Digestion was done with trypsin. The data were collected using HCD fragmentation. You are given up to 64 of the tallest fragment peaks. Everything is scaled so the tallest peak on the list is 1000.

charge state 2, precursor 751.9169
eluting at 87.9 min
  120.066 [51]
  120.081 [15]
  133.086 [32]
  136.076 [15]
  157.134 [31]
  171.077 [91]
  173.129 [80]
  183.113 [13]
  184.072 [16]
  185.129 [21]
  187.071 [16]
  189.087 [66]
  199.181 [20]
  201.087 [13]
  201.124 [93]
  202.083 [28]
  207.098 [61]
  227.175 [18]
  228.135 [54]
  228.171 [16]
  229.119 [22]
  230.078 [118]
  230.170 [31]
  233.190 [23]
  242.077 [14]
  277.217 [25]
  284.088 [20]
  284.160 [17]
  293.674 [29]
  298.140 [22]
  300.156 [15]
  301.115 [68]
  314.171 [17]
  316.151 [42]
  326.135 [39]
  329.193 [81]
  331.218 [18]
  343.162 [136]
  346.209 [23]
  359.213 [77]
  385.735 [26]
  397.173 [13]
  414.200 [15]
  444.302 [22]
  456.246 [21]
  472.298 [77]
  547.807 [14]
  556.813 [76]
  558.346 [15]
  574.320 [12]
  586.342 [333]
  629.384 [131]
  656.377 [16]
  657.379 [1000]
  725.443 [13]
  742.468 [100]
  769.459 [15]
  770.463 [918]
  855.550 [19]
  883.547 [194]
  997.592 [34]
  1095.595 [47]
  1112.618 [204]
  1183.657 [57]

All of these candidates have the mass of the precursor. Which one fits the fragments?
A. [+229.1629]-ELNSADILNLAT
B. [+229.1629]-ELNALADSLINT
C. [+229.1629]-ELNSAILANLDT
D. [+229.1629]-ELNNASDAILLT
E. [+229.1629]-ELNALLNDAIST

Answer: E ([+229.1629]-ELNALLNDAIST).

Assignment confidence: 99%
Peak labels:
  657.379 b4
  770.463 b5
  586.342 b3
  1112.618 b8
  883.547 b6
  343.162 LND internal
  629.384 a4
  230.078 ND internal
  742.468 a5
  201.124 IS internal
  173.129 IS-CO internal
  472.298 b2
  359.213 b1
  301.115 NDA internal
  189.087 y2-H2O
  207.098 y2
  1183.657 b9
  228.135 LN internal
  120.066 y1
  1095.595 b8-NH3
  997.592 b7
  157.134 AL-CO internal
  230.170 tag ion
  202.083 ND-CO internal
  444.302 a2
  185.129 AL internal
  456.246 LLND internal
  199.181 LL-CO internal
  855.550 a6
  331.218 a1
  227.175 LL internal
  187.071 DA internal
  414.200 LNDA internal
  558.346 a3
  300.156 DAI internal
  183.113 IS-H2O internal